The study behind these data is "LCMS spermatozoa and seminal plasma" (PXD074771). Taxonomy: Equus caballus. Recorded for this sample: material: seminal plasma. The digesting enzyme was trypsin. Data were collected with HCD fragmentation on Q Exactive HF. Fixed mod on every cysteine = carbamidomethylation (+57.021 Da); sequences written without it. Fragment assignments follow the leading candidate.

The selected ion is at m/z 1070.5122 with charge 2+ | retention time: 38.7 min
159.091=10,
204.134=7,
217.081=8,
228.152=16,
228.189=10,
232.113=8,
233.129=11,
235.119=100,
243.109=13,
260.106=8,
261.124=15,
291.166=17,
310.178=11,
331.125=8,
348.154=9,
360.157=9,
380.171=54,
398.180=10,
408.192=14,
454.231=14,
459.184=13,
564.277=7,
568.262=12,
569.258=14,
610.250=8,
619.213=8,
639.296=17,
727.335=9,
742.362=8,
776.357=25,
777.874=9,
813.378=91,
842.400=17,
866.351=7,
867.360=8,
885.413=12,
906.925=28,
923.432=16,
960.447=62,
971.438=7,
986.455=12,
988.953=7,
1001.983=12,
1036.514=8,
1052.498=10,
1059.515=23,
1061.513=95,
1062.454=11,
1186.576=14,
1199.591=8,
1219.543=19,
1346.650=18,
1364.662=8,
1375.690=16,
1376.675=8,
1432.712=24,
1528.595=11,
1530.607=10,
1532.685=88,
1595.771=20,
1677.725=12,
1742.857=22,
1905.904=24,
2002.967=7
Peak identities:
int PY-CO	233.129
b(2)	235.119
int PY	261.124
y(2)	310.178
b(3)-H2O	380.171
b(3)	398.180
int PYF	408.192
y(4)	568.262
y(5)	639.296
b(12)-H2O++	742.362
y(6)	776.357
b(13)-H2O++	777.874
b(14)-H2O++	842.400
b(15)-H2O++	906.925
y(7)	923.432
y(16)++	1001.983
y(8)	1036.514
prec-H2O++	1061.513
b(10)-H2O	1199.591
b(11)-H2O	1346.650
b(11)	1364.662
y(11)	1375.690
y(12)	1432.712
y(13)	1595.771
y(14)	1742.857
y(15)	1905.904
y(16)	2002.967
Leading candidate: HPYFYGPELLFHAEEYK (prob. 99%)
Molecular formula: C105H138N22O27 | Mass error: -0.2 ppm | Explained intensity: 50% | Backbone bonds with an ion: 12 of 16 | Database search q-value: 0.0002 | Organism: Equus caballus | Order not shown by the fragments: P7-L9, Y16-K17